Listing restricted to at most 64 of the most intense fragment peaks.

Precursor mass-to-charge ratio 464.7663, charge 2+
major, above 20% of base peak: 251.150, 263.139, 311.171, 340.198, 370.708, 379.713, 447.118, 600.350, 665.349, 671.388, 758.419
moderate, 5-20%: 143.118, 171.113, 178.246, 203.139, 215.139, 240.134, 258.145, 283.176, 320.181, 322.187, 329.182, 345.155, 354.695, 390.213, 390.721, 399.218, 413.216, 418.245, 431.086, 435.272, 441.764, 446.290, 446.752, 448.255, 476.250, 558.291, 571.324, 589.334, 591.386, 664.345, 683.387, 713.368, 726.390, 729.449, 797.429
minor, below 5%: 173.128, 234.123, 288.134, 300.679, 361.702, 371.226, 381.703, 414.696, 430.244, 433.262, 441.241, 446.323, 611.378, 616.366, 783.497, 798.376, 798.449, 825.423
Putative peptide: GLSAFLHAL (0.50); else GLSAFLHAI (0.50)
Peaks accounted for for the leading candidate:
  143.118 a2
  171.113 b2
  203.139 y2
  240.134 b3-18
  251.150 int LH
  258.145 b3
  300.679 y5^2+
  311.171 b4-18
  322.187 y3-18
  329.182 b4
  340.198 y3
  354.695 b7-18^2+
  370.708 y7-18^2+
  379.713 y7^2+
  390.213 b8-18^2+
  399.218 b8^2+
  435.272 y4-18
  448.255 a5
  476.250 b5
  571.324 b6-18
  589.334 b6
  600.350 y5
  671.388 y6
  726.390 b7
  758.419 y7
  797.429 b8

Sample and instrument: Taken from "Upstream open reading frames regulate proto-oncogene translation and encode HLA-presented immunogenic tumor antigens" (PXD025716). The sample was taken from Homo sapiens. Sample conditions: material: CD34-enriched hematopoietic progenitor cells from mobilized blood; clinical group: benign (no hematological malignancy); extract: HLA class I peptides (W6/32 immunoaffinity); method: nano-LC-MS/MS, Orbitrap Fusion Lumos, CID, positive. Digestion: none; peptides measured without protease treatment. Fragmented by CID.